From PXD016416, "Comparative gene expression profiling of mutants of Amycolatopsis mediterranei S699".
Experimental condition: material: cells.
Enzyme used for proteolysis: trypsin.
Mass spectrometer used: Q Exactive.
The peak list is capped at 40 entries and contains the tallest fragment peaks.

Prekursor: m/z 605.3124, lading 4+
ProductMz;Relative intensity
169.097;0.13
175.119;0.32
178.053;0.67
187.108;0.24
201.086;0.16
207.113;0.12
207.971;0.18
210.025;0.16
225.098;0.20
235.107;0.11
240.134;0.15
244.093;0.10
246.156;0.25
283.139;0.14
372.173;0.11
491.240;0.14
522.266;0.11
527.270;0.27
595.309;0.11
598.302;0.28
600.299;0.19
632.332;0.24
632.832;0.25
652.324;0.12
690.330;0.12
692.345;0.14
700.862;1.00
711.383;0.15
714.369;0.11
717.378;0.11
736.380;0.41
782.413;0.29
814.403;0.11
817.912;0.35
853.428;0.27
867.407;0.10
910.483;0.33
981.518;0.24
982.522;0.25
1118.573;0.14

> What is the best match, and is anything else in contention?
VSAAAAELAYAPNAHAQALAGGTHR
Confidence in the match: 99%

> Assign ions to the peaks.
169.097 is b2-H2O; 175.119 is y1; 187.108 is b2; 201.086 is internal AE; 207.113 is y3^2+; 235.107 is internal AY; 240.134 is b3-H2O; 283.139 is internal APN; 527.270 is y5; 595.309 is y12^2+; 598.302 is y6; 600.299 is b7; 652.324 is y13^2+; 692.345 is y14-NH3^2+; 700.862 is y14^2+; 711.383 is y7; 736.380 is y15^2+; 782.413 is y8; 817.912 is y16^2+; 853.428 is y17^2+; 910.483 is y9; 981.518 is y10; 982.522 is y10 isotope; 1118.573 is y11

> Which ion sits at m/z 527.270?
Peak at m/z 527.270, assigned y5: the last 5 residues (GGTHR), charge 1+.

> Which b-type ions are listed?
b2 and b7.